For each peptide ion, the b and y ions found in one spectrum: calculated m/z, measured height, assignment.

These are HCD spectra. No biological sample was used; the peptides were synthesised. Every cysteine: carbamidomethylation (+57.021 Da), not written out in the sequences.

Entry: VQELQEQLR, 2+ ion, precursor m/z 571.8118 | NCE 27
175.119; 10 "y1" / 228.134; 91 "b2" / 288.203; 8 "y2" / 337.185; 2 "y5^2" / 357.177; 36 "b3"
393.727; 3 "y6^2" / 416.262; 12 "y3" / 458.248; 1 "y7^2" / 470.261; 7 "b4" / 522.278; 17 "y8^2"
545.304; 27 "y4" / 598.320; 2 "b5" / 673.363; 35 "y5" / 727.362; 1 "b6" / 786.447; 35 "y6"
855.421; 1 "b7" / 915.489; 100 "y7" / 968.505; 1 "b8" / 1043.548; 4 "y8"

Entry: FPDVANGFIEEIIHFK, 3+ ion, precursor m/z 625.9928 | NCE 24
147.113; 10 "y1" / 245.128; 24 "b2" / 272.666; 1 "y4^2" / 294.181; 28 "y2" / 329.208; 5 "y5^2"
360.155; 10 "b3" / 393.729; 7 "y6^2" / 431.240; 34 "y3" / 458.250; 21 "y7^2" / 459.224; 12 "b4"
514.792; 24 "y8^2" / 530.261; 7 "b5" / 544.324; 44 "y4" / 588.327; 3 "y9^2" / 616.837; 6 "y10^2"
644.304; 5 "b6" / 657.408; 35 "y5" / 673.859; 12 "y11^2" / 701.325; 49 "b7" / 709.377; 44 "y12^2"
758.912; 17 "y13^2" / 786.451; 58 "y6" / 791.899; 20 "b14^2" / 816.425; 90 "y14^2" / 848.394; 67 "b8"
864.951; 55 "y15^2" / 915.493; 100 "y7" / 961.478; 23 "b9" / 1028.578; 30 "y8" / 1090.520; 11 "b10"
1175.646; 2 "y9" / 1219.563; 13 "b11" / 1232.667; 2 "y10" / 1332.647; 3 "b12" / 1346.710; 2 "y11"
1417.747; 1 "y12" / 1445.731; 2 "b13"

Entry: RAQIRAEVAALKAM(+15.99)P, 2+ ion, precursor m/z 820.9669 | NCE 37
116.071; 12 "y1" / 263.106; 10 "y2" / 533.809; 17 "b10^2" / 590.352; 11 "b11^2" / 654.399; 100 "b12^2"
689.917; 55 "b13^2" / 763.435; 13 "b14^2" / 1179.696; 12 "b11"

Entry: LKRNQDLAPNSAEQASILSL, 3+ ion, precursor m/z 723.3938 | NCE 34
132.102; 57 "y1" / 219.134; 100 "y2" / 332.218; 9 "y3" / 378.212; 4 "b6^2" / 398.287; 3 "b3"
434.754; 5 "b7^2" / 470.272; 16 "b8^2" / 518.799; 5 "b9^2" / 575.820; 12 "b10^2" / 619.336; 23 "b11^2"
654.855; 43 "b12^2" / 719.376; 51 "b13^2" / 755.416; 29 "b6" / 783.405; 36 "b14^2" / 818.924; 24 "b15^2"
862.440; 32 "b16^2" / 868.500; 20 "b7" / 918.982; 7 "b17^2" / 939.537; 77 "b8" / 1308.702; 6 "b12"
1437.745; 9 "b13"

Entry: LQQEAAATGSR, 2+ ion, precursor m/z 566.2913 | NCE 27
175.119; 1 "y1" / 242.150; 52 "b2" / 262.151; 1 "y2" / 317.169; 1 "y7^2" / 319.172; 7 "y3"
370.208; 9 "b3" / 420.220; 11 "y4" / 445.720; 11 "y9^2" / 491.257; 18 "y5" / 499.251; 5 "b4"
509.749; 10 "y10^2" / 562.294; 21 "y6" / 570.288; 3 "b5" / 633.331; 28 "y7" / 641.325; 2 "b6"
712.362; 1 "b7" / 762.374; 31 "y8" / 813.410; 1 "b8" / 890.433; 100 "y9" / 1018.491; 1 "y10"

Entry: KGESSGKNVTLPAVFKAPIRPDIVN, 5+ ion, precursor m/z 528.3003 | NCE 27
133.061; 100 "y1" / 186.124; 5 "b2" / 232.129; 4 "y2" / 245.119; 1 "b5^2" / 315.166; 3 "b3"
337.677; 1 "b7^2" / 394.698; 4 "b8^2" / 400.219; 1 "b12^3" / 444.233; 8 "b9^2" / 480.617; 4 "y13^3"
489.230; 1 "b5" / 494.757; 7 "b10^2" / 505.944; 2 "b15^3" / 512.968; 3 "y14^3" / 546.252; 3 "b6"
551.299; 18 "b11^2" / 572.321; 9 "b17^3" / 584.345; 2 "y16^3" / 635.344; 8 "b13^2" / 674.347; 9 "b7"
684.878; 11 "b14^2" / 694.400; 2 "b20^3" / 720.422; 2 "y13^2" / 758.412; 9 "b15^2" / 765.094; 25 "b22^3"
768.948; 8 "y14^2" / 802.788; 43 "b23^3" / 822.459; 2 "b16^2" / 825.490; 2 "y15^2" / 857.978; 3 "b17^2"
887.458; 2 "b9" / 923.531; 3 "y8" / 994.568; 2 "y9" / 1101.590; 3 "b11"

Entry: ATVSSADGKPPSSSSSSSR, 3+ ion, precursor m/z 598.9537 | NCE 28
173.092; 15 "b2" / 272.160; 3 "b3" / 359.193; 6 "b4" / 436.215; 2 "y4" / 441.202; 2 "y9^2"
489.728; 24 "y10^2" / 523.247; 3 "y5" / 553.775; 2 "y11^2" / 582.286; 13 "y12^2" / 610.279; 3 "y6"
639.800; 28 "y13^2" / 675.318; 32 "y14^2" / 697.311; 4 "y7" / 718.834; 44 "y15^2" / 723.839; 4 "b16^2"
762.350; 100 "y16^2" / 784.343; 4 "y8" / 811.884; 27 "y17^2" / 881.396; 3 "y9" / 978.449; 36 "y10"

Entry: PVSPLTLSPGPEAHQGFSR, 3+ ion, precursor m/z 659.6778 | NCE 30
175.119; 4 "y1" / 197.128; 46 "b2" / 262.151; 3 "y2" / 284.160; 51 "b3" / 366.183; 5 "y6^2"
381.213; 10 "b4" / 401.701; 3 "y7^2" / 466.241; 13 "y4" / 494.297; 18 "b5" / 514.749; 18 "y9^2"
543.260; 17 "y10^2" / 591.786; 100 "y11^2" / 594.299; 22 "y5" / 635.302; 47 "y12^2" / 691.844; 12 "y13^2"
708.429; 2 "b7" / 731.358; 12 "y6" / 742.368; 28 "y14^2" / 795.461; 4 "b8" / 798.910; 8 "y15^2"
802.395; 10 "y7" / 847.436; 37 "y16^2" / 890.952; 23 "y17^2" / 940.487; 3 "y18^2" / 949.535; 2 "b10"
1028.491; 7 "y9" / 1085.512; 6 "y10" / 1182.565; 51 "y11" / 1269.597; 19 "y12" / 1382.681; 4 "y13"
1483.729; 3 "y14"

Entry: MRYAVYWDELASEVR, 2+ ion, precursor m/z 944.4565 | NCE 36
175.119; 66 "y1" / 274.187; 100 "y2" / 288.149; 32 "b2" / 403.230; 3 "y3" / 451.212; 8 "b3"
490.262; 10 "y4" / 522.249; 9 "b4" / 543.247; 2 "b8^2" / 561.299; 12 "y5" / 607.769; 5 "b9^2"
621.318; 22 "b5" / 664.311; 2 "b10^2" / 674.383; 28 "y6" / 784.381; 26 "b6" / 803.426; 81 "y7"
878.936; 2 "y14^2" / 918.453; 23 "y8" / 970.460; 9 "b7" / 1085.487; 83 "b8" / 1104.532; 37 "y9"
1214.530; 38 "b9" / 1267.595; 52 "y10" / 1327.614; 8 "b10" / 1366.664; 18 "y11" / 1398.651; 3 "b11"
1437.701; 15 "y12" / 1485.683; 3 "b12" / 1600.764; 14 "y13" / 1614.726; 14 "b13"

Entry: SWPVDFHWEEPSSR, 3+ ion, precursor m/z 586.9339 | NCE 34
175.119; 42 "y1" / 262.151; 6 "y2" / 274.119; 39 "b2" / 446.236; 60 "y4" / 514.233; 44 "y8^2"
575.278; 27 "y5" / 587.767; 17 "y9^2" / 645.281; 31 "y10^2" / 694.815; 19 "y11^2" / 704.321; 45 "y6"
743.341; 73 "y12^2" / 890.400; 100 "y7" / 1027.459; 31 "y8" / 1174.528; 6 "y9" / 1289.555; 12 "y10"

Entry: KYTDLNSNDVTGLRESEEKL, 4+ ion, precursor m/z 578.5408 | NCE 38
132.102; 35 "y1" / 260.197; 62 "y2" / 292.166; 16 "b2" / 389.239; 15 "y3" / 393.213; 25 "b3"
411.703; 6 "b7^2" / 508.240; 100 "b4" / 530.785; 27 "y9^2" / 581.309; 72 "y10^2" / 621.324; 55 "b5"
630.843; 18 "y11^2" / 688.357; 14 "y12^2" / 735.367; 23 "b6" / 745.378; 21 "y13^2" / 1051.469; 15 "b9"
1060.563; 14 "y9" / 1161.611; 17 "y10"